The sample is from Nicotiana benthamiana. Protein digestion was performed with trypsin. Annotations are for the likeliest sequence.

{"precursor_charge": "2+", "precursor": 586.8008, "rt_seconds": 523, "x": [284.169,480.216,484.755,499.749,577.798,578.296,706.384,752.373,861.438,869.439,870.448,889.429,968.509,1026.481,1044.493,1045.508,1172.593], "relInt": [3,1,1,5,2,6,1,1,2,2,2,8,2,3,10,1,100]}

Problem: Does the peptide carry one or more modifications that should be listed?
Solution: Modifications to report: none.

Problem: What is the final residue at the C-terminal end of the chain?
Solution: Lysine, written K.

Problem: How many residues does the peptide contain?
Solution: It has 9 residues.

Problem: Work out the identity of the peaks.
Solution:
284.169  y2 +HK
706.384  y5 +REH
869.439  y6 +Y
968.509  y7 +V
484.755  y7++
752.373  b6
889.429  b7 +H
1026.481  b8 +H
861.438  a7
577.798  parent-H2O++
578.296  parent-NH3++
1172.593  parent

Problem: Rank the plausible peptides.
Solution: GFVYREHHK
Confidence: confident

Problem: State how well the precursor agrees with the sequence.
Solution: That is an error of -1.4 ppm, since the calculated m/z is 586.8016.

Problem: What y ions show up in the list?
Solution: y2, y5, y6 and y7.

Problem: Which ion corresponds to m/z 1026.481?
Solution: Assignment for m/z 1026.481: b8, i.e. the first 8 residues (GFVYREHH), charge 1+.

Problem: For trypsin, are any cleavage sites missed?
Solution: Missed cleavage count: 1; located after R5.